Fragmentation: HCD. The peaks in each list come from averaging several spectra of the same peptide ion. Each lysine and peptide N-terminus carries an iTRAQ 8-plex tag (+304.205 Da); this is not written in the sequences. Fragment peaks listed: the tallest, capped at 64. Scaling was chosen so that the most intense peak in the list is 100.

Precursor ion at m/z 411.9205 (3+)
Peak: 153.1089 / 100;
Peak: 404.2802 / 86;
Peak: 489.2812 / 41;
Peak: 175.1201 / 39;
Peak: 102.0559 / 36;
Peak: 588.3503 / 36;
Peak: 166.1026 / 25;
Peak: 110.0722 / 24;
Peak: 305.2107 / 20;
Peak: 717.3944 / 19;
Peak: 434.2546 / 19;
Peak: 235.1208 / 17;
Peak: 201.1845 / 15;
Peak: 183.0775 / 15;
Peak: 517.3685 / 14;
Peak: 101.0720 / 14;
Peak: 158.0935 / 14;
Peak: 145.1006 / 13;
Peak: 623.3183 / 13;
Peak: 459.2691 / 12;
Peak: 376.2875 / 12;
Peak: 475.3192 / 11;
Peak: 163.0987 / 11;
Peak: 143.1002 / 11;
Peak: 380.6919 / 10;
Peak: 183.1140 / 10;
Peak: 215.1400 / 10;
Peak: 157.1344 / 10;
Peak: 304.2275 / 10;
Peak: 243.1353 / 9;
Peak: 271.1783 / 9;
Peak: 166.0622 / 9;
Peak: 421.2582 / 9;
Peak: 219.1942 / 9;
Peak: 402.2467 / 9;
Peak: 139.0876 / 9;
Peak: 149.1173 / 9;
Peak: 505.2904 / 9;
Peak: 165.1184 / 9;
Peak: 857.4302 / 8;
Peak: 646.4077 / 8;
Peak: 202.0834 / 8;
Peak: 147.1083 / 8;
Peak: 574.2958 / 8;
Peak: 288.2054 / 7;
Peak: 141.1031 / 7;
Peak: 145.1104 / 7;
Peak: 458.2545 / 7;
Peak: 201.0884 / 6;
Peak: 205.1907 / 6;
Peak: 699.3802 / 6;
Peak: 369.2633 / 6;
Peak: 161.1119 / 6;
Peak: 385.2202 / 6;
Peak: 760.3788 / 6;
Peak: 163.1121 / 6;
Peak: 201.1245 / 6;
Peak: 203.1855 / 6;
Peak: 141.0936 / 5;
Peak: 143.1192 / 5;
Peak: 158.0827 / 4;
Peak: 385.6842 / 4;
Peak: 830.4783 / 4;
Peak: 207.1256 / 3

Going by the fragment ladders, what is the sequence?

For precursor m/z 411.9205 and charge 3+: neutral mass 1232.740 Da.

The y series is read from the C-terminus and starts from water plus a proton (19.018):
y1 175.1201: +156.1023 = R
y2 288.2054: +113.0853 = L/I
y3 402.2467: +114.0413 = N
y4 489.2812: +87.0345 = S
y5 588.3503: +99.0691 = V
y6 717.3944: +129.0441 = E
y7 830.4783: +113.0839 = L/I
From the final y ion to the full peptide (MH+): 403.27 = V with the terminal +304.21

b series, read from the N-terminus, beginning at a proton (1.007):
b1 404.2802: +403.2729 = V with the terminal +304.21
b2 517.3685: +113.0883 = L/I
b3 646.4077: +129.0392 = E

Assigned peptide VLEVSNLR, theoretical mass 1232.740 Da. The steps do not tell L from I, so the letters chosen there are not shown by the ladders.

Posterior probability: 99%
Ion assignments: [(102.0559, "Imm-E"), (158.0935, "y1-NH3"), (175.1201, "y1"), (271.1783, "y2-NH3"), (288.2054, "y2"), (305.2107, "whole tag"), (376.2875, "a1"), (385.2202, "y3-NH3"), (402.2467, "y3"), (404.2802, "b1"), (489.2812, "y4"), (517.3685, "b2"), (588.3503, "y5"), (646.4077, "b3"), (699.3802, "y6-H2O"), (717.3944, "y6"), (830.4783, "y7")]